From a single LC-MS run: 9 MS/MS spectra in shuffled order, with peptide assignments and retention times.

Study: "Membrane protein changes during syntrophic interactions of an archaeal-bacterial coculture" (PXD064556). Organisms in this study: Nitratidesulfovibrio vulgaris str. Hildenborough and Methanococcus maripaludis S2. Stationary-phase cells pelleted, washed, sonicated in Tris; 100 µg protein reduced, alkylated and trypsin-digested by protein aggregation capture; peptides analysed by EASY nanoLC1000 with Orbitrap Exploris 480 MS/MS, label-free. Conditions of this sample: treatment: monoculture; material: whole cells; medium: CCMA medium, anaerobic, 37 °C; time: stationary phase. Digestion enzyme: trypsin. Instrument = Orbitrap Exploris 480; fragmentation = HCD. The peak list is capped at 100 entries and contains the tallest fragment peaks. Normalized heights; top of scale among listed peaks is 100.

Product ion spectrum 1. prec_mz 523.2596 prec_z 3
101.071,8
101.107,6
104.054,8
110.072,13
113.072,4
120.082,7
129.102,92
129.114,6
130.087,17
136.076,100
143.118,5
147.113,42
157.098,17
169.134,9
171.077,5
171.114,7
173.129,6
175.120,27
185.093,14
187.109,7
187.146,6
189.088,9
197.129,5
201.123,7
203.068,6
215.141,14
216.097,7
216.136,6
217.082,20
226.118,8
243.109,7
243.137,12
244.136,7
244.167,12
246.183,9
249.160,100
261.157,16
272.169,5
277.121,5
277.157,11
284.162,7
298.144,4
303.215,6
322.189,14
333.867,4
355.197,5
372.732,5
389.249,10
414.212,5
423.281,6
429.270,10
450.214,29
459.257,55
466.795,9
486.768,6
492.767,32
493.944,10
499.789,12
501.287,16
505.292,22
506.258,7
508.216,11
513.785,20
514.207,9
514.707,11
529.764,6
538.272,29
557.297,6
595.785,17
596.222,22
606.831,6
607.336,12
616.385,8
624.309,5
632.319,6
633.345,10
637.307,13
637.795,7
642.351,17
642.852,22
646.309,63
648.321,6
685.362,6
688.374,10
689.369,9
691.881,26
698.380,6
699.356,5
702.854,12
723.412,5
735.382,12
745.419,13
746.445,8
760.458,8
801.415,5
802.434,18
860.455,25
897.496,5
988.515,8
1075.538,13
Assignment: YITDSQDENLKNK (prob. 0.99)
Peaks accounted for:
imm Q 101.071
imm K 101.107
y1-18 129.102
y1-17 130.087
imm Y 136.076
y1 147.113
a2 249.160
y2 261.157
b2 277.157
y3 389.249
y9-17(2+) 529.764
y9(2+) 538.272
y10(2+) 595.785
y5 616.385
y11-18(2+) 637.307
y11-17(2+) 637.795
y11(2+) 646.309
y12(2+) 702.854
y6 745.419
y7 860.455
y8 988.515
y9 1075.538
tR = 11.2 min

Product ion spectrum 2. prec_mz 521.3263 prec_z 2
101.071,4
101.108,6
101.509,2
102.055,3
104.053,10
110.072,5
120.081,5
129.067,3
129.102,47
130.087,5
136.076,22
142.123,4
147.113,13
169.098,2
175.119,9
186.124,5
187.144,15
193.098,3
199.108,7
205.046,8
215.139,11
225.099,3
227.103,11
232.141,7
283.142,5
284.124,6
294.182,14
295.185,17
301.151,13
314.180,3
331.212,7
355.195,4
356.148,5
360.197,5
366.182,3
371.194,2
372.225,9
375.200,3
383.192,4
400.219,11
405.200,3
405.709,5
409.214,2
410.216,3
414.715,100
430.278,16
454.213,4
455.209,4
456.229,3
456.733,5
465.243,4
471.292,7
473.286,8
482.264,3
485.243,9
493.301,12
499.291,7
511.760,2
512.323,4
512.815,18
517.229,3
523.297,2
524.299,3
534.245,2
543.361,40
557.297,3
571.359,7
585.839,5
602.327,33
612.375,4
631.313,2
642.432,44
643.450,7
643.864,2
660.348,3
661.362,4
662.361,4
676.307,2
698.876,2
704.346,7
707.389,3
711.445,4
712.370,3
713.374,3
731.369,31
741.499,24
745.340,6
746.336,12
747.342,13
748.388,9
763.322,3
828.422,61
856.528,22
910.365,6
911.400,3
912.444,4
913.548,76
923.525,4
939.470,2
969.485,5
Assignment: KGDVVLVVGR (prob. 0.99)
Peaks accounted for:
a1 101.108
b2-17 169.098
y1 175.119
b2 186.124
y2 232.141
b3-18 283.142
b3-17 284.124
b3 301.151
y3-17 314.180
y3 331.212
internal GDVV 371.194
a4 372.225
b4-17 383.192
b4 400.219
y4 430.278
a5 471.292
b5-17 482.264
b5 499.291
precursor-18(2+) 512.323
precursor-17(2+) 512.815
y5 543.361
b6 612.375
y6 642.432
b7 711.445
y7 741.499
y8 856.528
y9 913.548
Looks chimeric with: LTPEELQGR/2 at m/z 521.78, with b2 215.139, y3 360.197, y4 473.286, y5 602.327, y6 731.369, y7 828.422
tR = 16.6 min

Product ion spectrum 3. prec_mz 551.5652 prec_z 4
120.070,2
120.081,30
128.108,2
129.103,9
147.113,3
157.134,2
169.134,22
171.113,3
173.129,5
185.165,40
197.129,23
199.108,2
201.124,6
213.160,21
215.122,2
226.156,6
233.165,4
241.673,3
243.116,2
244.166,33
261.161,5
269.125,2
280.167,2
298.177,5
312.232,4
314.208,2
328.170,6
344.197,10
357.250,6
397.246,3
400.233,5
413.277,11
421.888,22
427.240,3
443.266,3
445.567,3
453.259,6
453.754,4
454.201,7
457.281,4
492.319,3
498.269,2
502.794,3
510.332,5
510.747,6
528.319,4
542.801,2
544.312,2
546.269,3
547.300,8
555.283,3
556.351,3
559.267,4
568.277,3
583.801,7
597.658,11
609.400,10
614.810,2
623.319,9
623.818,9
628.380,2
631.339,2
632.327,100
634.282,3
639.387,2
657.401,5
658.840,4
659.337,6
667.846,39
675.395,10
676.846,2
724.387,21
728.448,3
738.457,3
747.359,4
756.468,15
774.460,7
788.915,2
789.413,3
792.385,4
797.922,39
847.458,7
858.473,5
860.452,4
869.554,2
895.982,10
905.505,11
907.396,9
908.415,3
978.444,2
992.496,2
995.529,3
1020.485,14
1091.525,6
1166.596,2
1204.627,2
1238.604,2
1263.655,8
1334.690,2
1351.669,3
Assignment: VIVTPVFLAPGNHTERDIPK (prob. 0.99)
Peaks accounted for:
imm F 120.081
y1-18 129.103
y1 147.113
internal PV-28 169.134
internal TP-28 171.113
internal VT-28 173.129
a2 185.165
internal PV 197.129
internal TP 199.108
internal VT 201.124
b2 213.160
y2-18 226.156
internal FL-28 233.165
y2 244.166
internal FL 261.161
internal PGN 269.125
internal VTP-18 280.167
internal VTP 298.177
b3 312.232
internal IVT 314.208
internal PVF 344.197
y3 357.250
internal VTPV 397.246
b4 413.277
y11(3+) 421.888
y12(3+) 445.567
internal PVFL 457.281
b5-18 492.319
y8(2+) 498.269
b5 510.332
internal PVFLA 528.319
y10(2+) 583.801
y16(3+) 597.658
b6 609.400
y11-18(2+) 623.319
y11-17(2+) 623.818
y5 628.380
y17(3+) 631.339
y11(2+) 632.327
y12-18(2+) 658.840
y12-17(2+) 659.337
y12(2+) 667.846
y13(2+) 724.387
b7-18 738.457
b7 756.468
y14-18(2+) 788.915
y14-17(2+) 789.413
y14(2+) 797.922
y15(2+) 847.458
y7 858.473
b8 869.554
y16(2+) 895.982
y8 995.529
y10 1166.596
y11 1263.655
y12 1334.690
tR = 27.4 min

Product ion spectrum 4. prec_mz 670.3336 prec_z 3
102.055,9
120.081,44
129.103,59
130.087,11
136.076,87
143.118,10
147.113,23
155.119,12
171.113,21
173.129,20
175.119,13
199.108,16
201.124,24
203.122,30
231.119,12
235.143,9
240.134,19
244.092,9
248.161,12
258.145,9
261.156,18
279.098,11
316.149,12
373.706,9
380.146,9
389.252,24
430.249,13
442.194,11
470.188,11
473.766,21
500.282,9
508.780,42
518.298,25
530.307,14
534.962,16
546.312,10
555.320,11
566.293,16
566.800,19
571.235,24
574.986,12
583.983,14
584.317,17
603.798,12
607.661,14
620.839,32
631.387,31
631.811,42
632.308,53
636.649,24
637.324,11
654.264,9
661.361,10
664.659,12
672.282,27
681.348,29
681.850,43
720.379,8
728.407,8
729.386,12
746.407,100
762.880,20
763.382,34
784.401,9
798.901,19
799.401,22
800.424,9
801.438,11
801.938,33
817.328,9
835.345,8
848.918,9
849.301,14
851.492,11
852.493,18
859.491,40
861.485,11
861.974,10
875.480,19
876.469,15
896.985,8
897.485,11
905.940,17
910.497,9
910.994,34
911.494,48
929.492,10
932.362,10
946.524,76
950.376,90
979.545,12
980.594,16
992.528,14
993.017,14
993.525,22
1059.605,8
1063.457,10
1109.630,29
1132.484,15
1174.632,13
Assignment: TPNEETYDISIDIEKNK (prob. 0.98)
Peaks accounted for:
imm E 102.055
y1-18 129.103
y1-17 130.087
imm Y 136.076
y1 147.113
a2 171.113
internal IS-28 173.129
b2 199.108
internal IS 201.124
internal EK-18 240.134
internal NE 244.092
internal EK 258.145
y2 261.156
internal YD 279.098
internal DIS 316.149
y6(2+) 373.706
internal TYD 380.146
y3 389.252
y7(2+) 430.249
b4 442.194
internal PNEE 470.188
y8(2+) 473.766
y4-18 500.282
y4 518.298
y9(2+) 530.307
b5 571.235
y16(3+) 636.649
precursor-17(3+) 664.659
b6 672.282
y6-17 729.386
y6 746.407
y13(2+) 784.401
b7 835.345
y14(2+) 848.918
y7 859.491
y15(2+) 905.940
y8-17 929.492
b8-18 932.362
y8 946.524
b8 950.376
y9 1059.605
b9 1063.457
b10-18 1132.484
y10 1174.632
tR = 26.5 min

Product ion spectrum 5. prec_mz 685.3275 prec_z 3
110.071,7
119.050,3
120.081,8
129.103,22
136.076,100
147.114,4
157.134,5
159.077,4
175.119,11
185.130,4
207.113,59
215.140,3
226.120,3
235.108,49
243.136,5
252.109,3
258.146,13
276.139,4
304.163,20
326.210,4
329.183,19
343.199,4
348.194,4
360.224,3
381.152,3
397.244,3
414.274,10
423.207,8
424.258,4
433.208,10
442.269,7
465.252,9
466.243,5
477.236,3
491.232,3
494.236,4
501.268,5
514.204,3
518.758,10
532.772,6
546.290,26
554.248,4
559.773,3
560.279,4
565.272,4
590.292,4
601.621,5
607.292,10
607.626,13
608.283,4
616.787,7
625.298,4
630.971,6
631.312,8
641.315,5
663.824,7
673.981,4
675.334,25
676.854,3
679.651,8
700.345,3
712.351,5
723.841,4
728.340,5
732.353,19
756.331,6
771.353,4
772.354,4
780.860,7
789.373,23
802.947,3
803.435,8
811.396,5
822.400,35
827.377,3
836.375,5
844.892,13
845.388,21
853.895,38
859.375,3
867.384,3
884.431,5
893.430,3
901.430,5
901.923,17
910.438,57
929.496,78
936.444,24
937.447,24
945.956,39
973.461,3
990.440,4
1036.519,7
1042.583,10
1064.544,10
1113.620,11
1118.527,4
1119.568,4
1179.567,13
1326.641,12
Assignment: YAIENHFDKNFELEER (prob. 0.99)
Peaks accounted for:
imm H 110.071
imm F 120.081
imm Y 136.076
internal AI-28 157.134
y1 175.119
internal AI 185.130
a2 207.113
internal IE-28 215.140
b2 235.108
internal IE 243.136
internal NH 252.109
y2 304.163
b3 348.194
internal ENH 381.152
y3 433.208
b4 477.236
internal IENH 494.236
internal NHFD 514.204
y8(2+) 532.772
y4 546.290
b9(2+) 559.773
b9(2+) iso1 560.279
y9(2+) 590.292
y14(3+) 607.292
y14(3+) iso1 607.626
b10-17(2+) 608.283
b10(2+) 616.787
y15(3+) 630.971
y10(2+) 663.824
y5 675.334
precursor-17(3+) 679.651
a6 700.345
y11-17(2+) 723.841
b6 728.340
y11(2+) 732.353
y12-17(2+) 780.860
y12(2+) 789.373
b13(2+) 811.396
y6 822.400
y13-18(2+) 844.892
y13-17(2+) 845.388
y13(2+) 853.895
y14-18(2+) 901.430
y14-17(2+) 901.923
y14(2+) 910.438
y7 936.444
y15-17(2+) 937.447
y15(2+) 945.956
b8 990.440
y8 1064.544
b9 1118.527
y9 1179.567
y10 1326.641
Looks chimeric with: TGVALPEETIAAAK/2 at m/z 685.88, with y1 147.114, b2 159.077, b3 258.146, b4 329.183, y4 360.224, b5 442.269, y9 929.496, y10 1042.583, y11 1113.620
tR = 25.6 min

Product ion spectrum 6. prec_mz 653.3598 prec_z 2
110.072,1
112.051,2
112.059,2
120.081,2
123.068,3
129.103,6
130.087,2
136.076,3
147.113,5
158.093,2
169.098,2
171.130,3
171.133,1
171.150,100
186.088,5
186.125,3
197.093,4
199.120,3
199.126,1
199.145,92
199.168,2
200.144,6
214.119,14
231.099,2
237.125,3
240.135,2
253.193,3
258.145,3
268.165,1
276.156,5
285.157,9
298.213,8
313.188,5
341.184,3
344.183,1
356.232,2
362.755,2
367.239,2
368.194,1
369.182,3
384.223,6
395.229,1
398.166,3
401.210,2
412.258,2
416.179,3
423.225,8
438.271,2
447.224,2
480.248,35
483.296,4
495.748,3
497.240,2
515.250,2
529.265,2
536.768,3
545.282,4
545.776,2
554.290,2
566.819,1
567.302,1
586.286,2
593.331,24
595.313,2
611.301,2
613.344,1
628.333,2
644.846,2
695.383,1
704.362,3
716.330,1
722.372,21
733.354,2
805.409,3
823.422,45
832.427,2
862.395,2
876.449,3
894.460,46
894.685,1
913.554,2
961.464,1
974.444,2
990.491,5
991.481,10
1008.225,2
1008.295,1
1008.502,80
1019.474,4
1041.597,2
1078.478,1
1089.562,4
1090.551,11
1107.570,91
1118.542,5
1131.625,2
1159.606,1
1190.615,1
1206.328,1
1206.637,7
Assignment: VVVNATEIGFEK (prob. 0.99)
Peaks accounted for:
imm F 120.081
y1-18 129.103
y1-17 130.087
y1 147.113
internal NA-28 158.093
a2 171.150
internal NA 186.088
internal VN-28 186.125
b2 199.145
internal VN 214.119
internal TE 231.099
y2-18 258.145
y2 276.156
internal VNA 285.157
b3 298.213
internal VVN 313.188
internal TEI 344.183
internal VVNA 384.223
b4-17 395.229
b4 412.258
internal NATE 416.179
y3 423.225
internal EIGF 447.224
y4 480.248
b5 483.296
y9-18(2+) 495.748
y10-18(2+) 545.282
y10-17(2+) 545.776
y10(2+) 554.290
y5 593.331
y11-17(2+) 595.313
precursor-17(2+) 644.846
y6-18 704.362
y6 722.372
y7-18 805.409
y7 823.422
y8-18 876.449
y8 894.460
y9-18 990.491
y9-17 991.481
y9 1008.502
y10-18 1089.562
y10-17 1090.551
y10 1107.570
b11 1159.606
y11 1206.637
tR = 26.5 min

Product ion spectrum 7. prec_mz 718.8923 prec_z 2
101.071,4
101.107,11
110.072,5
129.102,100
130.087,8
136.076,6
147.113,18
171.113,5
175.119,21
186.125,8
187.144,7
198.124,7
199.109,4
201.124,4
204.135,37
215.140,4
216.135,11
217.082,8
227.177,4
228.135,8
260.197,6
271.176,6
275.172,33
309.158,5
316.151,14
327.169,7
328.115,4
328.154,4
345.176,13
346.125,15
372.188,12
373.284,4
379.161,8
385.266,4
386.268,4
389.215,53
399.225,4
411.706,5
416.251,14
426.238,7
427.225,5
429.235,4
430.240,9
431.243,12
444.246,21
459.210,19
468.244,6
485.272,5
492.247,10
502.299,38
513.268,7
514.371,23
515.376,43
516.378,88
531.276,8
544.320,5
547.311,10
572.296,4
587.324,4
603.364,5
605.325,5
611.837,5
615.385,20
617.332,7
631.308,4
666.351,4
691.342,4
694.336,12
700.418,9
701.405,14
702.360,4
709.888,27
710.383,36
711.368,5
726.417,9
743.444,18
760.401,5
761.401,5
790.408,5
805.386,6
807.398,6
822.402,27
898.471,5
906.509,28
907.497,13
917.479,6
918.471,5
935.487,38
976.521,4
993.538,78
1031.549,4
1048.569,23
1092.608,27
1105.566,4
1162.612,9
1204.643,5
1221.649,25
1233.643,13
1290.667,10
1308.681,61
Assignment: KSEVSYQIINAGK (prob. 0.99)
Peaks accounted for:
imm Q 101.071
a1 101.107
y1-18 129.102
y1-17 130.087
imm Y 136.076
y1 147.113
y2-18 186.125
b2-18 198.124
b2-17 199.109
y2 204.135
b2 216.135
internal SE 217.082
internal II 227.177
internal IN 228.135
y3 275.172
internal SEV 316.151
b3-18 327.169
b3-17 328.154
b3 345.176
y4-17 372.188
internal SYQ 379.161
y4 389.215
b7(2+) 411.706
a4 416.251
b4-18 426.238
b4 444.246
b8(2+) 468.244
y5-17 485.272
internal SYQI 492.247
y5 502.299
b5-18 513.268
b5 531.276
y6 615.385
b11(2+) 617.332
a6 666.351
b6 694.336
precursor-18(2+) 709.888
precursor-17(2+) 710.383
y7-17 726.417
y7 743.444
b7 822.402
y8 906.509
b8-18 917.479
b8 935.487
y9-17 976.521
y9 993.538
b9-17 1031.549
b9 1048.569
y10 1092.608
b10 1162.612
y11 1221.649
b11 1233.643
b12 1290.667
y12 1308.681
tR = 18.2 min

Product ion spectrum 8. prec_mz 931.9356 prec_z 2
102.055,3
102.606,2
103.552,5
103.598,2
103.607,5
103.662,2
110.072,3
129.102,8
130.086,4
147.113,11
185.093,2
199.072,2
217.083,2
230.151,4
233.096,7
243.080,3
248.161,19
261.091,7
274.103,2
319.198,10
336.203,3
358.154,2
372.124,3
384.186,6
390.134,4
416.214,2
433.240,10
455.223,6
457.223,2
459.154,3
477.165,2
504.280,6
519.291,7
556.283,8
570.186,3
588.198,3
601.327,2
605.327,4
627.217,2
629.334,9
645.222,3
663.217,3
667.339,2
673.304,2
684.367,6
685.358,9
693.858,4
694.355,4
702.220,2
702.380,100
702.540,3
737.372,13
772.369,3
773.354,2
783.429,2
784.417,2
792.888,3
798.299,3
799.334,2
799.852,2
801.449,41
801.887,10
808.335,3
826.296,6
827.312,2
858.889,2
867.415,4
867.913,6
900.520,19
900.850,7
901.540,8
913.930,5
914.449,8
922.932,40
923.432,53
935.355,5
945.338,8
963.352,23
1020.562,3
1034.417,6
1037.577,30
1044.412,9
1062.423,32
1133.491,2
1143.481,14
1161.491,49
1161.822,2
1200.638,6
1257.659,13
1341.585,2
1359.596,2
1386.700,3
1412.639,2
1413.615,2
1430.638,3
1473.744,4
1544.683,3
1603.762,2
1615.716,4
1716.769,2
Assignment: EMESEGYHVVPTANATK (prob. 0.99)
Peaks accounted for:
a1 102.055
imm H 110.072
y1-18 129.102
y1-17 130.086
y1 147.113
internal ES-18 199.072
internal ES 217.083
y2-18 230.151
a2 233.096
b2-18 243.080
y2 248.161
b2 261.091
internal SEG 274.103
y3 319.198
internal HVV 336.203
internal GYH 358.154
b3-18 372.124
internal PTAN 384.186
b3 390.134
y4-17 416.214
y4 433.240
internal PTANA 455.223
internal GYHV 457.223
b4-18 459.154
b4 477.165
y5 504.280
y10(2+) 519.291
b5-18 588.198
y6 605.327
y12(2+) 629.334
b6-18 645.222
y7-18 684.367
y7-17 685.358
y13(2+) 693.858
y13(2+) iso1 694.355
y7 702.380
y14(2+) 737.372
y8-18 783.429
y8-17 784.417
y15-18(2+) 792.888
a7 798.299
b15-17(2+) 799.852
y8 801.449
y15(2+) 801.887
b7 826.296
b16(2+) 858.889
y16(2+) 867.415
y16(2+) iso1 867.913
y9 900.520
precursor-18(2+) 922.932
precursor-17(2+) 923.432
a8 935.355
b8-18 945.338
b8 963.352
y10-17 1020.562
y10 1037.577
b9-18 1044.412
b9 1062.423
a10 1133.491
b10-18 1143.481
b10 1161.491
y11 1200.638
y12 1257.659
b12-18 1341.585
b12 1359.596
y13 1386.700
b13-18 1412.639
b13 1430.638
y14 1473.744
b14 1544.683
b15 1615.716
b16 1716.769
tR = 16.5 min

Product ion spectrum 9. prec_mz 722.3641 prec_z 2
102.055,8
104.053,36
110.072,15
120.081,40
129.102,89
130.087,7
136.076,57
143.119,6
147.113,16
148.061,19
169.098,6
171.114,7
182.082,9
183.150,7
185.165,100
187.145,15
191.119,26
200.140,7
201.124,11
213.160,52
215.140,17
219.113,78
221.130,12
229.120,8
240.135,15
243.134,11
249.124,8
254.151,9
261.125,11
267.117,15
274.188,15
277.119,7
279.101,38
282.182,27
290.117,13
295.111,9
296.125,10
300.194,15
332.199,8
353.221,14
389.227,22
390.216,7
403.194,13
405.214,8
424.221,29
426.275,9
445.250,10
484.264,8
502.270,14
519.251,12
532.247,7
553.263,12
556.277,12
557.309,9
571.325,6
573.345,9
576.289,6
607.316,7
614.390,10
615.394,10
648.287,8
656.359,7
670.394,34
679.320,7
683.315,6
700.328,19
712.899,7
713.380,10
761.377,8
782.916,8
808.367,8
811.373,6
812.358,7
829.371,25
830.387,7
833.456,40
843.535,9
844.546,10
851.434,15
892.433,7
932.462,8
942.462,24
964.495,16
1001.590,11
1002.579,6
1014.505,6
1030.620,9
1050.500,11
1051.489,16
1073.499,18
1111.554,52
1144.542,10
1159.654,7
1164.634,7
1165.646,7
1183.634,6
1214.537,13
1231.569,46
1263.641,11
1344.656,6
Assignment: VLSAMIEFEKNY (prob. 0.99)
Peaks accounted for:
imm E 102.055
imm M 104.053
imm F 120.081
imm Y 136.076
y1 182.082
a2 185.165
b2 213.160
y2-17 279.101
b3-18 282.182
internal SAM 290.117
y2 296.125
b3 300.194
b4-18 353.221
internal FEK 405.214
y3 424.221
b5-18 484.264
b5 502.270
y4 553.263
y5 700.328
y6 829.371
y7 942.462
y8 1073.499
y9 1144.542
y10-17 1214.537
y10 1231.569
y11 1344.656
Looks chimeric with: FAIPYKPAIYME/2 at m/z 721.88, with y1 148.061, b2 219.113, b3 332.199, y7 851.434, b9 1001.590, y8 1014.505, y9 1111.554
tR = 35.6 min